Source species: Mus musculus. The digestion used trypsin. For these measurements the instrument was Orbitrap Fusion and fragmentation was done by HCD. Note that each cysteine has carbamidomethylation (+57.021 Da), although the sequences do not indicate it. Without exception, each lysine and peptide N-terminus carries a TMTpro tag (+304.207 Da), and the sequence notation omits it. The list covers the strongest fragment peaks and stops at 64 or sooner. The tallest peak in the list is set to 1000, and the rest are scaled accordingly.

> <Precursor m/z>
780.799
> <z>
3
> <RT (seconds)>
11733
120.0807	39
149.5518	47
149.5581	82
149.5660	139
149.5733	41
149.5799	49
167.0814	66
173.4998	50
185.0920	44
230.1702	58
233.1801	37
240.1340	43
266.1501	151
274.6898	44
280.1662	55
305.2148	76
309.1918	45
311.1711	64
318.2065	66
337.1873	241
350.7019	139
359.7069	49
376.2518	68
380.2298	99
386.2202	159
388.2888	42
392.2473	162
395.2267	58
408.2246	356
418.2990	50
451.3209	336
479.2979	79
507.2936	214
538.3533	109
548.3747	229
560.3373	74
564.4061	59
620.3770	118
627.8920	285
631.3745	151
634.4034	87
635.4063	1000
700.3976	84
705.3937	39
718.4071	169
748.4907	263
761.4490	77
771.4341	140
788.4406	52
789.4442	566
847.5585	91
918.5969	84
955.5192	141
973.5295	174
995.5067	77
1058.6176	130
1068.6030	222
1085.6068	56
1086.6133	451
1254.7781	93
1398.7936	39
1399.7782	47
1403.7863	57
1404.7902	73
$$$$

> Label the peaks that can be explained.
167.0814 = internal PS-H2O; 185.0920 = internal PS; 240.1340 = internal PAA; 266.1501 = internal PPA; 305.2148 = intact tag; 311.1711 = internal PAAA; 318.2065 = y3++; 337.1873 = internal PPAA; 392.2473 = b1; 395.2267 = internal PSLP; 408.2246 = internal PPAAA; 451.3209 = y1; 507.2936 = internal PPAAAV; 538.3533 = y2; 560.3373 = b3; 627.8920 = y10++; 631.3745 = b4; 635.4063 = y3; 700.3976 = b5-H2O; 718.4071 = b5; 748.4907 = y4; 761.4490 = a6; 771.4341 = b6-H2O; 789.4442 = b6; 847.5585 = y5; 918.5969 = y6; 955.5192 = b8-H2O; 973.5295 = b8; 1058.6176 = a9; 1068.6030 = b9-H2O; 1086.6133 = b9; 1254.7781 = y10; 1404.7902 = b13-H2O

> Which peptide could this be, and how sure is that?
SPAASAPSLPPAAAVLPSK (0.99)